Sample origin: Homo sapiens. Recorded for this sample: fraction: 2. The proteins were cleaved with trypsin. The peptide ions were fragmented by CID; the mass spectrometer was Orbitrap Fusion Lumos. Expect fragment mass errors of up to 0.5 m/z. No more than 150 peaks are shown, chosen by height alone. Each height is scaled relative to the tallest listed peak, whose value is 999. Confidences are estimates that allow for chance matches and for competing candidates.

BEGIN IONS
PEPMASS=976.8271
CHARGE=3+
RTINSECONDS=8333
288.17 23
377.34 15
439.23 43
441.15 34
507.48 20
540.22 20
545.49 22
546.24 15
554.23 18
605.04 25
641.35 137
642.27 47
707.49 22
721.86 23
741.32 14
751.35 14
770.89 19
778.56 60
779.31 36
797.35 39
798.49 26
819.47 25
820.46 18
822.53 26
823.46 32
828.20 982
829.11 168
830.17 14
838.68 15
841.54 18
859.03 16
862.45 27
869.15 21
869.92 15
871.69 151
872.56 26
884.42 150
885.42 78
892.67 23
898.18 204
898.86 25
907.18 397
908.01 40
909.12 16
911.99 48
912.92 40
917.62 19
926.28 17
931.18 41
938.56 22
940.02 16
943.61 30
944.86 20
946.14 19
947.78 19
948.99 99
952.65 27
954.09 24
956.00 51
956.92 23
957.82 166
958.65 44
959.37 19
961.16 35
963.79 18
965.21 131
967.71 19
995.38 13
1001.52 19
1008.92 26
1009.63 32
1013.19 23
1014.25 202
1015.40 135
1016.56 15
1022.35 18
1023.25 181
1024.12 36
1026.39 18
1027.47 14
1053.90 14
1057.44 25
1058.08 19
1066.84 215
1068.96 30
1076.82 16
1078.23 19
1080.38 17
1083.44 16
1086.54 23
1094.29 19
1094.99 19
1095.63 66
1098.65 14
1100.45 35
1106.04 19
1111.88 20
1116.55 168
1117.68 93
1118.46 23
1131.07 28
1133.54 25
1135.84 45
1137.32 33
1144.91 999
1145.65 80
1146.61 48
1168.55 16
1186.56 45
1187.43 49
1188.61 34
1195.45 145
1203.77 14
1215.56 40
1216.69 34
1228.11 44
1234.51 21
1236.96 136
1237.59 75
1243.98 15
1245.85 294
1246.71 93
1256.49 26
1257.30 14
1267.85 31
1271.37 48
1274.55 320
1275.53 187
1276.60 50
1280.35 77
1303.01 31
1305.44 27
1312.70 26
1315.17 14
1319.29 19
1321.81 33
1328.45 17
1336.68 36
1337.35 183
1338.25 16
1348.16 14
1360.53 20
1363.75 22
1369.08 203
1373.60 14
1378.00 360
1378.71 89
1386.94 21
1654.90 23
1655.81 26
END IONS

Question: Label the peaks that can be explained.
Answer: y2 (288.17) | y3 (439.23) | y4 (540.22) | y5 (641.35) | y7 (797.35) | y8 (884.42) | y10 (1116.55) | y12 (1274.55) | y13 (1373.60) | b3 (545.49) | b11^2 (721.86) | b12^2 (778.56) | b13 (1654.90) | b13^2 (828.20) | b14^2 (871.69) | b15^2 (907.18) | b16^2 (957.82) | b17^2 (1023.25) | b18^2 (1066.84) | b20^2 (1144.91) | b21^2 (1195.45) | b22^2 (1245.85) | b24^2 (1378.00) | b15-18^2 (898.18) | b17-18^2 (1014.25) | b16-17^2 or b16-18^2 (948.99) | b22-18^2 or b22-17^2 (1236.96) | b24-18^2 or b24-17^2 (1369.08) | y7 isotope (798.49) | y8 isotope (885.42) | y10 isotope (1117.68) | y12 isotope (1275.53) | b13 isotope (1655.81)

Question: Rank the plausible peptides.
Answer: (+229.16)-LTTPTYGDLNHLVSATMSGVTTC(+47.98)LR [probable]

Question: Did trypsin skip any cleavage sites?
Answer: Missed sites: 0.

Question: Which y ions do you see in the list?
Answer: y2, y3, y4, y5, y7, y8, y10, y12 and y13.

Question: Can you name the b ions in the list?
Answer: b3, b11, b12, b13, b14, b15, b16, b17, b18, b20, b21, b22 and b24.